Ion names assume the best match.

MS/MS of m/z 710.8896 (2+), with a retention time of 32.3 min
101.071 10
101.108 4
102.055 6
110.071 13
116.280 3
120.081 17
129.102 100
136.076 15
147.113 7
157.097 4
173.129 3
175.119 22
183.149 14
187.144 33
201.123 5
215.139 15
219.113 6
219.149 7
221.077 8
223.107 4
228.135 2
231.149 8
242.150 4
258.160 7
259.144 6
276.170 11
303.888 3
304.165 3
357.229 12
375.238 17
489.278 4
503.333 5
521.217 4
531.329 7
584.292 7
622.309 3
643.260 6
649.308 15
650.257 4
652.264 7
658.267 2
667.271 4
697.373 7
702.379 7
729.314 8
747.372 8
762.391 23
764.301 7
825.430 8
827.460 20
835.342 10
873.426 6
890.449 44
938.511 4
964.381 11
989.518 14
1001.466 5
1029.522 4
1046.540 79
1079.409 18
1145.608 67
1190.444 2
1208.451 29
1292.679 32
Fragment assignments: 101.071 is immonium Q, 101.108 is a1, 120.081 is immonium F, 129.102 is VG-CO internal, 157.097 is VG internal, 173.129 is SL-CO internal, 175.119 is y1, 201.123 is SL internal, 228.135 is VQ internal, 242.150 is QL internal, 258.160 is b2-H2O, 259.144 is b2-NH3, 276.170 is b2, 304.165 is FVG internal, 357.229 is b3-H2O, 375.238 is b3, 489.278 is y4, 503.333 is a5, 531.329 is b5, 649.308 is y5, 702.379 is precursor-NH3²⁺, 762.391 is y6, 873.426 is y7-NH3, 890.449 is y7, 989.518 is y8, 1029.522 is b9-NH3, 1046.540 is b9, 1145.608 is y10, 1292.679 is y11
Top candidate: KFVGVQLC[Carbamidomethyl]NSLR (firm)
Mods: carbamidomethylation on C8
Mass error: -0.7 ppm
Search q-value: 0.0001
Protein's organism: Homo sapiens
Order not fixed by the main ion series: S10-L11

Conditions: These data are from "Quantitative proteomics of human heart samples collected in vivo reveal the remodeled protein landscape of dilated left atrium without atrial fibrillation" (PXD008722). The sample is from Homo sapiens. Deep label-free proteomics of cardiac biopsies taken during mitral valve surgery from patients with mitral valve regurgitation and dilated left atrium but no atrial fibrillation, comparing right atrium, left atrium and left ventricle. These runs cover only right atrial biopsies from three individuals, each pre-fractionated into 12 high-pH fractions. Experimental condition: material: right atrium biopsy; clinical group: mitral valve regurgitation; fraction: 6. The proteins underwent trypsin digestion. Spectra were acquired by HCD fragmentation; the instrument was Q Exactive.